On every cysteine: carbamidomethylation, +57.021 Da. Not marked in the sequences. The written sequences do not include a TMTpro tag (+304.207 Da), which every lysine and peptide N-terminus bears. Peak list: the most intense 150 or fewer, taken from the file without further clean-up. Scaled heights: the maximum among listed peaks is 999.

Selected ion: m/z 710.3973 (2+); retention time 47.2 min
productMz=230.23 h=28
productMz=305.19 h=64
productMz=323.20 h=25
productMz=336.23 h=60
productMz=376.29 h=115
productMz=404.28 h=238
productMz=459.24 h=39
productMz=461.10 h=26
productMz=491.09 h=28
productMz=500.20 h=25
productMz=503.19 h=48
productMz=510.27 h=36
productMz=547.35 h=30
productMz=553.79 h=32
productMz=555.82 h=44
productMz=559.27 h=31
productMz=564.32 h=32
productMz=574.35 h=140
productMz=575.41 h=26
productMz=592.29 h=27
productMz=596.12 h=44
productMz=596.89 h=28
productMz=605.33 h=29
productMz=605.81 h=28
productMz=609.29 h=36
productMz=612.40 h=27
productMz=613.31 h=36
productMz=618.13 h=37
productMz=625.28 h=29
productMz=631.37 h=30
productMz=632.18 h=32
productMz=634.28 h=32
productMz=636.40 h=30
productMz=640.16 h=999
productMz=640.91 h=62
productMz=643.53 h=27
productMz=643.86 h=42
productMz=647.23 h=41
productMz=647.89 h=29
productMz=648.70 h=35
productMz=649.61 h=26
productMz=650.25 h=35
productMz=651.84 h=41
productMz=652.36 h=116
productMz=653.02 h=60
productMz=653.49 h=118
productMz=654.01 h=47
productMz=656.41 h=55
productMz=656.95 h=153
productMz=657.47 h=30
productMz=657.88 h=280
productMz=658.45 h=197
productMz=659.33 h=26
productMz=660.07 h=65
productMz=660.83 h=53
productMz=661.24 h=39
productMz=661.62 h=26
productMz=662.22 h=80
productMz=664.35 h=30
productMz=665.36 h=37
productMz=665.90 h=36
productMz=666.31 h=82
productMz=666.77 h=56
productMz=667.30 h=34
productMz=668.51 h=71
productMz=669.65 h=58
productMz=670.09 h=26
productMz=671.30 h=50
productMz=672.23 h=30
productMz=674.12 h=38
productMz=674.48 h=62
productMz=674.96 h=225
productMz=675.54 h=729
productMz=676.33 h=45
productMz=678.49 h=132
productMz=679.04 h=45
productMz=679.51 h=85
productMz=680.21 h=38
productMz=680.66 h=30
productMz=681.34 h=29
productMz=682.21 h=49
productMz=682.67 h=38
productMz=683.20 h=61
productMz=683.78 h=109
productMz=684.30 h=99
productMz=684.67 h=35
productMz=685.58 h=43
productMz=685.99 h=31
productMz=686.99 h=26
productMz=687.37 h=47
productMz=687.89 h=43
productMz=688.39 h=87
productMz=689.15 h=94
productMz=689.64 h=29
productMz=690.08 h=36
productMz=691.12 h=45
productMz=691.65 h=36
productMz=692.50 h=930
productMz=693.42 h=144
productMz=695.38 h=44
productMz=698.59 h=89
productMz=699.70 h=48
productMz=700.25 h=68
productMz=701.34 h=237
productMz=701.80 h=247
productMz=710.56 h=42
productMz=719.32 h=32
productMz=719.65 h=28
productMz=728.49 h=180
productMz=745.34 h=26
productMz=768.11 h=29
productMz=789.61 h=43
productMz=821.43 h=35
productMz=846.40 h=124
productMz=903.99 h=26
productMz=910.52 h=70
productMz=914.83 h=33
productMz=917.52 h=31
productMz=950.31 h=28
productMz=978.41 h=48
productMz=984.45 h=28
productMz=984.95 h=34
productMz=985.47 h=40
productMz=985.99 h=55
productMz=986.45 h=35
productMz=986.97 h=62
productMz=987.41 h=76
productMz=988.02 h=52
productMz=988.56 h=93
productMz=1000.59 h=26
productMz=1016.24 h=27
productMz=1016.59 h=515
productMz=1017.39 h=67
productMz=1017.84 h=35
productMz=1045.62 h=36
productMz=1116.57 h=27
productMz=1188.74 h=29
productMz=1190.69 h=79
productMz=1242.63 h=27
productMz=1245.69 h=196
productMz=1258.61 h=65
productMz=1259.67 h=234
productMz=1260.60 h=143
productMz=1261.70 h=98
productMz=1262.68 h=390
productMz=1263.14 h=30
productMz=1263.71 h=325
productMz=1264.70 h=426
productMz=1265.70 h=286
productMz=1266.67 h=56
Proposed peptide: VGITNQAGAER
Assignment confidence: high
Formula: C53[13C]7H103N17[15N]2O20
From protein: Transcriptional regulator, TetR family (KY5_2786, A0A291Q8Q1)
Protein positions: 113-123
Precursor neutral mass: 1418.780 Da
Order not shown by the fragments: G2-I3
Peak assignments:
376.29 a1
404.28 b1
574.35 b3
575.41 b3+i
613.31 y6-H2O
631.37 y6
658.45 b4-NH3
659.33 b4-NH3+i
675.54 b4
701.34 prec-H2O²⁺
745.34 y7
846.40 y8
917.52 b6
988.56 b7
1016.59 y10
1017.39 y10+i
1045.62 b8
1116.57 b9
1245.69 b10

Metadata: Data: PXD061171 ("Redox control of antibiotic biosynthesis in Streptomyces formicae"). In terms of species, the sample is from Streptomyces formicae. The protein sample was treated with trypsin for digestion. Recorded with CID fragmentation (instrument: Orbitrap Eclipse). Expect fragment mass errors of up to 0.5 m/z.